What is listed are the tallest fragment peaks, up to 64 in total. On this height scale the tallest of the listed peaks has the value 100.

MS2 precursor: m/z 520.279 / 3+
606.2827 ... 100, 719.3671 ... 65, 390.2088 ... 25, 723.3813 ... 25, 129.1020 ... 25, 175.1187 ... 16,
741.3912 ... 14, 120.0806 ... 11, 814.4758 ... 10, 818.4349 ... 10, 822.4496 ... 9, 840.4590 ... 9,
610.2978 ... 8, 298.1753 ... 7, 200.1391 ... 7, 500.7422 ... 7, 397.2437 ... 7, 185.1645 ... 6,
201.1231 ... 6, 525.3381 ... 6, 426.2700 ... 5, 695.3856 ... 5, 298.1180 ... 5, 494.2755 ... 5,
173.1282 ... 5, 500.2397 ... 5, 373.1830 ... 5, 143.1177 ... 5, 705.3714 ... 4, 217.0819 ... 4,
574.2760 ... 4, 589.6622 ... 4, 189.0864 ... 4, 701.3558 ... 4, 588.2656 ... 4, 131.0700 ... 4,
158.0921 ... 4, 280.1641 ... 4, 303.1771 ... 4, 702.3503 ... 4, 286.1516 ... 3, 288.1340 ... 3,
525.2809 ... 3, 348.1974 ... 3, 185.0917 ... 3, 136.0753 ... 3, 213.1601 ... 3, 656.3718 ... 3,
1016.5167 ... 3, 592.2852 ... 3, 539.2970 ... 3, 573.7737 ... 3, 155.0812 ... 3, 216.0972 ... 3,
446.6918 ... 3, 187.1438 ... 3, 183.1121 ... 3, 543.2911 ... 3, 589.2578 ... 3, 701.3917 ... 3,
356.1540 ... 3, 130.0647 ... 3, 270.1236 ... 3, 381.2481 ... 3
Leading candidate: EWKPSIVLSESQR
Match confidence: almost certain
Modifications: none | Elemental formula: C69H111N19O22 | Bonds covered: 6 of 12 | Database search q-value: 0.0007
Fragment annotation:
606.2827 ... 100 [y5], 719.3671 ... 65 [y6], 390.2088 ... 25 [y3], 723.3813 ... 25 [b6-H2O], 129.1020 ... 25 [?], 175.1187 ... 16 [y1],
741.3912 ... 14 [b6], 120.0806 ... 11 [?], 814.4758 ... 10 [?], 818.4349 ... 10 [y7], 822.4496 ... 9 [b7-H2O], 840.4590 ... 9 [b7],
610.2978 ... 8 [b5-H2O], 298.1753 ... 7 [int PSI], 200.1391 ... 7 [?], 500.7422 ... 7 [?], 397.2437 ... 7 [int PSIV], 185.1645 ... 6 [int IV-CO],
201.1231 ... 6 [int SI], 525.3381 ... 6 [?], 426.2700 ... 5 [int KPSI], 695.3856 ... 5 [?], 298.1180 ... 5 [b2-H2O], 494.2755 ... 5 [?],
173.1282 ... 5 [int SI-CO], 500.2397 ... 5 [?], 373.1830 ... 5 [y3-NH3], 143.1177 ... 5 [?], 705.3714 ... 4 [?], 217.0819 ... 4 [int SE],
574.2760 ... 4 [?], 589.6622 ... 4 [?], 189.0864 ... 4 [int SE-CO], 701.3558 ... 4 [y6-H2O], 588.2656 ... 4 [?], 131.0700 ... 4 [?],
158.0921 ... 4 [y1-NH3], 280.1641 ... 4 [int PSI-H2O], 303.1771 ... 4 [y2], 702.3503 ... 4 [?], 286.1516 ... 3 [y2-NH3], 288.1340 ... 3 [a2],
525.2809 ... 3 [?], 348.1974 ... 3 [?], 185.0917 ... 3 [int PS], 136.0753 ... 3 [?], 213.1601 ... 3 [int IV], 656.3718 ... 3 [?],
1016.5167 ... 3 [?], 592.2852 ... 3 [?], 539.2970 ... 3 [?], 573.7737 ... 3 [?], 155.0812 ... 3 [?], 216.0972 ... 3 [int SQ],
446.6918 ... 3 [?], 187.1438 ... 3 [?], 183.1121 ... 3 [int SI-H2O], 543.2911 ... 3 [?], 589.2578 ... 3 [y5-NH3], 701.3917 ... 3 [?],
356.1540 ... 3 [?], 130.0647 ... 3 [?], 270.1236 ... 3 [?], 381.2481 ... 3 [?]

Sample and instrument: Species sampled: Marchantia polymorpha. Protease for the digest: trypsin. The instrument was Orbitrap Exploris 480, and the fragmentation method was HCD.